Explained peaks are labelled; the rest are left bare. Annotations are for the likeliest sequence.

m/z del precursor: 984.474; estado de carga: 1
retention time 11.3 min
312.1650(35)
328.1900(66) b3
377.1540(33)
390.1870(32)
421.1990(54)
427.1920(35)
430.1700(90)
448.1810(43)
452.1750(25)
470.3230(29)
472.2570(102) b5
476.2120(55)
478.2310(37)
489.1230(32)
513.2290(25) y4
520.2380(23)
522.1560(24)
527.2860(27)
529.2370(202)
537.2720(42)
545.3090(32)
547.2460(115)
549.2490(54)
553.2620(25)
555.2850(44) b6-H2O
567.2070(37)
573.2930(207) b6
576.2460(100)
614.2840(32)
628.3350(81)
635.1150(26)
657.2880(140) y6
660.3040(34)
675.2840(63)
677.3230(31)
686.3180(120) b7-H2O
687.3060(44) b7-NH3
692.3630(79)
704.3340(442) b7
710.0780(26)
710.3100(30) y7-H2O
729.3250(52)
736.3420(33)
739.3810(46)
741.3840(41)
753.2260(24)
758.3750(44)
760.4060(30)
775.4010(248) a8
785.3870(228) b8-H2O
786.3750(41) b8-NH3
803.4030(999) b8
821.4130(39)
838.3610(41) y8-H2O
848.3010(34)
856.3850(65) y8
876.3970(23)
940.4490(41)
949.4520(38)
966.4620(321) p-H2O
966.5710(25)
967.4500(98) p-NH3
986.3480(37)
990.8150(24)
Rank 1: KQASGTMVY [almost certain]
PTMs: none
Formula: C42H69N11O14S
Intensity explained: 61%
Protein match: Myeloid cell nuclear differentiation antigen (MNDA, P41218)

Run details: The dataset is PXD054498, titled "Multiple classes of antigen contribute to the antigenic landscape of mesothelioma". The sample is from Homo sapiens. Experimental condition: material: pleural effusion cells; clinical group: epithelioid malignant pleural mesothelioma; extract: HLA class I peptides (W6/32 immunoprecipitation). No digest: the peptides were measured without adding a protease. Instrument used: Bruker Daltonics timsTOF series.